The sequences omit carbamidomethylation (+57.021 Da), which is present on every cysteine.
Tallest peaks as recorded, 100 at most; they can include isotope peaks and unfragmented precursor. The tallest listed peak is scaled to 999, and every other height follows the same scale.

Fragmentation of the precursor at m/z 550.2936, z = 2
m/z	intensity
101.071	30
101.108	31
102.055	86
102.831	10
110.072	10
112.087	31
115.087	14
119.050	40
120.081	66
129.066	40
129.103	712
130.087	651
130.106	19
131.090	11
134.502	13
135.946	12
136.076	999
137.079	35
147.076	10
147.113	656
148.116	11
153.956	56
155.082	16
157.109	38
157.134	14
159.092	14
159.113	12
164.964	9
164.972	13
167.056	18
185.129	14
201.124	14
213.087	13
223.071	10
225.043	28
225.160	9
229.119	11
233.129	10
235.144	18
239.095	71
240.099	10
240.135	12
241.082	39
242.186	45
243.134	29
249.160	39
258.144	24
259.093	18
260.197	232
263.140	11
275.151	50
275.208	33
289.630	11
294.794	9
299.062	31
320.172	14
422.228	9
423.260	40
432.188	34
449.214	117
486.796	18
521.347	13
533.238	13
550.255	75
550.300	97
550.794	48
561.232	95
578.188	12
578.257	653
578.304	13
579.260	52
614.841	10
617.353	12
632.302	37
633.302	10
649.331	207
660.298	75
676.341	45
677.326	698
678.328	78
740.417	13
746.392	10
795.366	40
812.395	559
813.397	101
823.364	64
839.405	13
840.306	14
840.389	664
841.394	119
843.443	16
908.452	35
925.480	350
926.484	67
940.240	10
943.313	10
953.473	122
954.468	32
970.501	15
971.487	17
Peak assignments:
147.113 → y_1
260.197 → y_2
423.260 → y_3
320.172 → b_2
449.214 → b_3
578.257 → b_4
289.630 → b_4 2+
677.326 → b_5
840.389 → b_6
953.473 → b_7
129.103 → y_1-H2O
130.087 → y_1-NH3
242.186 → y_2-H2O
432.188 → b_3-NH3
561.232 → b_4-NH3
660.298 → b_5-NH3
823.364 → b_6-NH3
649.331 → a_5
812.395 → a_6
925.480 → a_7
201.124 → EV-CO internal
229.119 → EV internal
235.144 → VY-CO internal
241.082 → EE-H2O internal
259.093 → EE internal
263.140 → VY internal
101.108 → K immonium
102.055 → E immonium
112.087 → R-NH3 immonium
136.076 → Y immonium
130.106 → y_1-H2O M+1
131.090 → y_1-NH3 M+1
137.079 → Y immonium M+1
148.116 → y_1 M+1
579.260 → b_4 M+1
678.328 → b_5 M+1
813.397 → a_6 M+1
841.394 → b_6 M+1
926.484 → a_7 M+1
954.468 → b_7 M+1
First choice: RYEEVYLK (firm, 99%)
Modifications: none
Elemental formula: C51H78N12O15
Precursor mass error: +1.5 ppm
Matched intensity: 84%
Cleavages seen: 6 of 7
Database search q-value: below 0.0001
Protein match: Retinoblastoma-associated protein (Rb1, P13405)
Neutral mass: 1098.573 Da
Order not shown by the fragments: R1-Y2

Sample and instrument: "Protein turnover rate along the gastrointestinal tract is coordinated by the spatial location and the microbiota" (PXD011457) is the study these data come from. The sample comes from Mus musculus. Conditions of this sample: fraction: SAX fraction pH 3. Protein cleavage by trypsin. The fragmentation method was HCD.